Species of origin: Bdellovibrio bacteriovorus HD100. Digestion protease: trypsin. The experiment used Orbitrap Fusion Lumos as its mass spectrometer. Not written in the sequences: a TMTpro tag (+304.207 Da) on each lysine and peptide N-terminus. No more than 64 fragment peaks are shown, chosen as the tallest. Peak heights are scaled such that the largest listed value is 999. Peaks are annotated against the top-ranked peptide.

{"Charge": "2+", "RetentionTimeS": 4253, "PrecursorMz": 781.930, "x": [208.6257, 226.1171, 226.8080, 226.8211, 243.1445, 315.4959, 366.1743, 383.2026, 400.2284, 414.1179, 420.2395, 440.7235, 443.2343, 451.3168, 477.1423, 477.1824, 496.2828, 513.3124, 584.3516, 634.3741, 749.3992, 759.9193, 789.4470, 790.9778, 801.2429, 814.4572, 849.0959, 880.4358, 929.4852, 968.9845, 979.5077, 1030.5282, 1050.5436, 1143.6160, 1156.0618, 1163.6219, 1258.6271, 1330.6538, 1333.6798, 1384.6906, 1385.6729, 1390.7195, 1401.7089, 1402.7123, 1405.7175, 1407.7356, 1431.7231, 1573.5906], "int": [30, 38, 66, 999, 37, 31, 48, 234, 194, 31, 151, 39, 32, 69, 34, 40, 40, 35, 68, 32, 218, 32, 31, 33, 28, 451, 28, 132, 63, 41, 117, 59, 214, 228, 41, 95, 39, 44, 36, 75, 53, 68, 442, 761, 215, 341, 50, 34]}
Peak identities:
* 400.2284 = y3
* 513.3124 = y4
* 584.3516 = y5
* 814.4572 = y7
* 929.4852 = y8
* 1030.5282 = y9
* 1143.6160 = y10
* 420.2395 = b1
* 634.3741 = b3
* 749.3992 = b4
* 880.4358 = b5
* 979.5077 = b6
* 1050.5436 = b7
* 1163.6219 = b8
* 383.2026 = y3-NH3
* 496.2828 = y4-NH3
Best match: DLTDMVAIPQR (99%)
Mods: only the fixed ones
Molecular formula: C61[13C]7H116N16[15N]2O21S
Monoisotopic mass: 1561.8459 Da
Matched intensity: 37%
Bonds covered: 8 of 10
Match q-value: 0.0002
Source protein: FliG protein (fliG, Q6MIY0)
Position in protein: 528-538
Observed mass: 1561.845 Da